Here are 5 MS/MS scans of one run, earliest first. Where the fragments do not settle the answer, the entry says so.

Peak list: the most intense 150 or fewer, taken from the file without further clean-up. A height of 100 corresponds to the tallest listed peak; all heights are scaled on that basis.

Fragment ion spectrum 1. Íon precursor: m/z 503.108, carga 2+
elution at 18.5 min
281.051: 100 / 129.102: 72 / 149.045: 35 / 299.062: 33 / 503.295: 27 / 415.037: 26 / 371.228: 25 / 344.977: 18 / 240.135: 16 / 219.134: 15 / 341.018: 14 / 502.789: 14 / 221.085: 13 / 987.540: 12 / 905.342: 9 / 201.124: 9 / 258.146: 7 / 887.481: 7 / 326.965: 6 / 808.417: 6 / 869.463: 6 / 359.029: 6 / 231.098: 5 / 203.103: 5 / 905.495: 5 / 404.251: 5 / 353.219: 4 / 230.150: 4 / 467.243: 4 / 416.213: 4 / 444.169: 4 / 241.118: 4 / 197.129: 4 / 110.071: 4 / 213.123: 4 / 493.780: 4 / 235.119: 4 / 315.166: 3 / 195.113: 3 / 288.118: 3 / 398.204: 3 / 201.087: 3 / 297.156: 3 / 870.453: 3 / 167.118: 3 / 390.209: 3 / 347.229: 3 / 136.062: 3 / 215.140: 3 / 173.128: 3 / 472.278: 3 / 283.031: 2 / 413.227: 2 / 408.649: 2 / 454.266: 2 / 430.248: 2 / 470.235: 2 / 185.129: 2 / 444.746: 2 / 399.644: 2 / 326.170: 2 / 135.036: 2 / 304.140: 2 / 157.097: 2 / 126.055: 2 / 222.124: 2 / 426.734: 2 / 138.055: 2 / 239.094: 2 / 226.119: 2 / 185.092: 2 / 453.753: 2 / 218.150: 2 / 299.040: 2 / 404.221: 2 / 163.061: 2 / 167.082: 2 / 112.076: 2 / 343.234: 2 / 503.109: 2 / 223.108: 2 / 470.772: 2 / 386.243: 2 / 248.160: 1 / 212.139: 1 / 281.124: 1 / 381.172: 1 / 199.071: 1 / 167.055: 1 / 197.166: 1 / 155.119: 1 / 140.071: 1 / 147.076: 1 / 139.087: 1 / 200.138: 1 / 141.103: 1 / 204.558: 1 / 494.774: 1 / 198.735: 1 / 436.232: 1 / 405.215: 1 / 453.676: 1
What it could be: not identified
Several fragments fit a peptide of similar m/z: KEITEGKTV (2+, m/z 502.79): 219.13 [y2], 258.15 [b2], 347.23 [y3], 371.23 [b3], 404.25 [y4], 472.28 [b4], 887.48 [b8]

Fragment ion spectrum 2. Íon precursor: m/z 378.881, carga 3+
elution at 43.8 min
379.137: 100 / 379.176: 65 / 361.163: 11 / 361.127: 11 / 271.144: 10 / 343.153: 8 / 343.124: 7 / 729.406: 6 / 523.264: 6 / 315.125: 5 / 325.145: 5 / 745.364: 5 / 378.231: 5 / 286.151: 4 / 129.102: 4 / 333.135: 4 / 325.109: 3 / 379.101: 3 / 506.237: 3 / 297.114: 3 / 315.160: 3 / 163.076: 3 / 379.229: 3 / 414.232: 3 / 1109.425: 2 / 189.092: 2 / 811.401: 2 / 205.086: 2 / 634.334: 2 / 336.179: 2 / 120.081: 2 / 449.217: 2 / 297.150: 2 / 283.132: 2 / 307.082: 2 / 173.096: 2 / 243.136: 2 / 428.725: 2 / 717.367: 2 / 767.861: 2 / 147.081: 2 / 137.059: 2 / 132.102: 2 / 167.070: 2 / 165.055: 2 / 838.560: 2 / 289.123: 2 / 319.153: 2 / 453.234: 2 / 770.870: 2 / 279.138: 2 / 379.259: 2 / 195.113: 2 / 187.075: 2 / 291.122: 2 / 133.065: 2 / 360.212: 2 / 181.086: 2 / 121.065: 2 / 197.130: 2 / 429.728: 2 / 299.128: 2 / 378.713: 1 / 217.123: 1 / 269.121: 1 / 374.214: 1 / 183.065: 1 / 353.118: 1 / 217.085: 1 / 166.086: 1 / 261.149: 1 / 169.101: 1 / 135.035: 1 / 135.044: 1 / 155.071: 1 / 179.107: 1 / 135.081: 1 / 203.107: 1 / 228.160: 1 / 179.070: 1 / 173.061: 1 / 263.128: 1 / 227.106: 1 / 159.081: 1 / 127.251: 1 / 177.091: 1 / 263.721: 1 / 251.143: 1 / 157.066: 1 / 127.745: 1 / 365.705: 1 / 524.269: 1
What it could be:
- REYGKLQQL [90%]
Chemical formula: C50H83N15O15
Intensity explained: 6%
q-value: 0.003
Protein: Bridging integrator 3 (BIN3, Q9NQY0)
Matched peaks: 132.10 [y1], 286.15 [b2], 449.22 [b3], 506.24 [b4], 634.33 [b5], 374.21 [b6(2+)], 243.14 [y2-NH3], 729.41 [b6-H2O]

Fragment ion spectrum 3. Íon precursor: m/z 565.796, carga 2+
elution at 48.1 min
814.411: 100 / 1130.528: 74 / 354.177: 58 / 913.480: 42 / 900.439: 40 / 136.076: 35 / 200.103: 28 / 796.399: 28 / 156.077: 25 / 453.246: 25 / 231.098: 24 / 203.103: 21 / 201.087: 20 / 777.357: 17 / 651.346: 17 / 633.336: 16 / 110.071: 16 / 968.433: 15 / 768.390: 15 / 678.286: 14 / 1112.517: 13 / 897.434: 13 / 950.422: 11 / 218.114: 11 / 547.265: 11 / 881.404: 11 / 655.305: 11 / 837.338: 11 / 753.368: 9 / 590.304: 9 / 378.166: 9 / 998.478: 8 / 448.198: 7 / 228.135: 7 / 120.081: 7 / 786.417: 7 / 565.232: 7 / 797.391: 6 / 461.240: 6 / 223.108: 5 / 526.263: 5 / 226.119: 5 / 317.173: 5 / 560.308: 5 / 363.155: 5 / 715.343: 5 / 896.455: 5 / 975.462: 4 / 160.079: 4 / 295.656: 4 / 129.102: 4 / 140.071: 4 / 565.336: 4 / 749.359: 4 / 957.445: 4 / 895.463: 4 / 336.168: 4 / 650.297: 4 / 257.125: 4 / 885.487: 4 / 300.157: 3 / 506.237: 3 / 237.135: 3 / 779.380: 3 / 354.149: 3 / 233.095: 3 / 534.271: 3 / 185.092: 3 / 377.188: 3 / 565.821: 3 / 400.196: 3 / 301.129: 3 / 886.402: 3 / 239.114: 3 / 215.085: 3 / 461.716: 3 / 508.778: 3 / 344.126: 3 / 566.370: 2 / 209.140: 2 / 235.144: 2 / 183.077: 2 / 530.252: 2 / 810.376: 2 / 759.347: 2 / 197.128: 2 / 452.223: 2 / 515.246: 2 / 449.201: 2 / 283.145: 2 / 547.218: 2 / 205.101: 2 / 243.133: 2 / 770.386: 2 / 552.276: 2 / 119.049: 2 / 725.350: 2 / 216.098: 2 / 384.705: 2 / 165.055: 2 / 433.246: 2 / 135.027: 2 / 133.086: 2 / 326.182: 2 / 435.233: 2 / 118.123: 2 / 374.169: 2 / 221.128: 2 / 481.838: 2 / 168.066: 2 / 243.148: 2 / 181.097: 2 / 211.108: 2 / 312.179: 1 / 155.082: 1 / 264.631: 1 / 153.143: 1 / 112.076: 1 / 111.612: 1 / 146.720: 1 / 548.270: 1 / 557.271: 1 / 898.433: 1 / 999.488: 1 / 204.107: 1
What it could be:
- VPQQPTYVQA [90%]
Chemical formula: C51H79N13O16
Intensity explained: 36%
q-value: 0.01
Protein: Growth factor receptor-bound protein 2 (GRB2, P62993)
Matched peaks: 218.11 [y2], 197.13 [b2], 453.25 [b4], 651.35 [b6], 814.41 [b7], 913.48 [b8], 200.10 [y2-H2O], 201.09 [y2-NH3], 300.16 [y3-NH3], 435.23 [b4-H2O], 633.34 [b6-H2O], 796.40 [b7-H2O], 797.39 [b7-NH3], 895.46 [b8-H2O], 896.46 [b8-NH3], 786.42 [a7], 885.49 [a8], 461.24 [int PTYV], 552.28 [int PQQPT], 715.34 [int PQQPTY], 136.08 [immonium Y]
Probable second peptide in the scan: TEFYHVPTH (2+, m/z 565.77): 156.08 [y1], 231.10 [b2], 257.13 [y2], 354.18 [y3], 378.17 [b3], 590.30 [y5], 678.29 [b5], 753.37 [y6], 777.36 [b6], 900.44 [y7], 975.46 [b8]

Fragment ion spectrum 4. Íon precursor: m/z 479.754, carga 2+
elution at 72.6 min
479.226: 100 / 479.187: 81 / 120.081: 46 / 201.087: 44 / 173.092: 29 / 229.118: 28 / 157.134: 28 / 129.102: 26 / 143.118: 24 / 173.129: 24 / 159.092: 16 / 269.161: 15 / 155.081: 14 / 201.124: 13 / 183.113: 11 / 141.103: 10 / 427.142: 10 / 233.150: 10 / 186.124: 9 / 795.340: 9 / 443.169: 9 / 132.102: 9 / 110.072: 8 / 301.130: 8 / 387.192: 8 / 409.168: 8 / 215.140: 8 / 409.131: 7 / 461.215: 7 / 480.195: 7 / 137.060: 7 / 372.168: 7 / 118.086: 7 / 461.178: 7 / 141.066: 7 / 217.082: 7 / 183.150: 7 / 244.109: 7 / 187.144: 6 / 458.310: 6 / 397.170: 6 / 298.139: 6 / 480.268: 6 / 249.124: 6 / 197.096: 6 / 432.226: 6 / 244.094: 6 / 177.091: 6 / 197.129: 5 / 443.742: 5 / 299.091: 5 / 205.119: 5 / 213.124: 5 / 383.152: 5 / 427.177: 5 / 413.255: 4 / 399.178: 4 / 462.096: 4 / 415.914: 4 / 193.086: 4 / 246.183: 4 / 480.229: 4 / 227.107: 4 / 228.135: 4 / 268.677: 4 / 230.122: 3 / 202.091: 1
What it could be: no peptide assigned

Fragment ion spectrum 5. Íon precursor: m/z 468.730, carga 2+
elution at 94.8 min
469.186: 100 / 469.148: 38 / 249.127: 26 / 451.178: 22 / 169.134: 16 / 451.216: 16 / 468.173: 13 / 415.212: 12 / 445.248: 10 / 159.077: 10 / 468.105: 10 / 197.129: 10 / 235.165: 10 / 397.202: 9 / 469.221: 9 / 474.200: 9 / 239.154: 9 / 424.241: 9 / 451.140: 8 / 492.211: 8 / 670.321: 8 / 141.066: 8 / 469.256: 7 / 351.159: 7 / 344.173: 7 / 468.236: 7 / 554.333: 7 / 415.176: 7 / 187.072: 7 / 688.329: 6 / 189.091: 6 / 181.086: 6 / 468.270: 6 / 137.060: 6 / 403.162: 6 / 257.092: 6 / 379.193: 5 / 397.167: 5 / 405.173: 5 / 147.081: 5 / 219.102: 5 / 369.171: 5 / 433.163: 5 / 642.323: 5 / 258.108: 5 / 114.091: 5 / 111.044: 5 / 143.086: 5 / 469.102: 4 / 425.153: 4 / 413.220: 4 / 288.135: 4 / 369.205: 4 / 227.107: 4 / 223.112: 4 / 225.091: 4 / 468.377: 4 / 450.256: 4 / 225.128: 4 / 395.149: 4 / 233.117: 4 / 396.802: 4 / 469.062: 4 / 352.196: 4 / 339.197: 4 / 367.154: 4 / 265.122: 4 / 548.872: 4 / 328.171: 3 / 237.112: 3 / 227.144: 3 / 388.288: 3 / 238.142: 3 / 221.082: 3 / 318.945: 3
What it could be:
- GEASFPVMV [55%]
Matched peaks: 249.13 [y2], 445.25 [y4], 187.07 [b2], 258.11 [b3], 492.21 [b5], 688.33 [b7], 474.20 [b5-H2O], 670.32 [b7-H2O], 159.08 [a2], 328.17 [int PVM]

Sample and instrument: The biological source of the sample is Homo sapiens. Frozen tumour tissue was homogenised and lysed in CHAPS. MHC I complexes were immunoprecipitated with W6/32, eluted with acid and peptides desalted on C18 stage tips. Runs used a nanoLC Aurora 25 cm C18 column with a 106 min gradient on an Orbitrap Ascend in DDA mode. Sample details: material: primary tumor tissue (large intestine); clinical group: mucinous adenocarcinoma; extract: HLA class I peptides (W6/32 immunoprecipitation). The spectra come from peptides that were not subjected to protease digestion. The mass spectrometer was Orbitrap Ascend.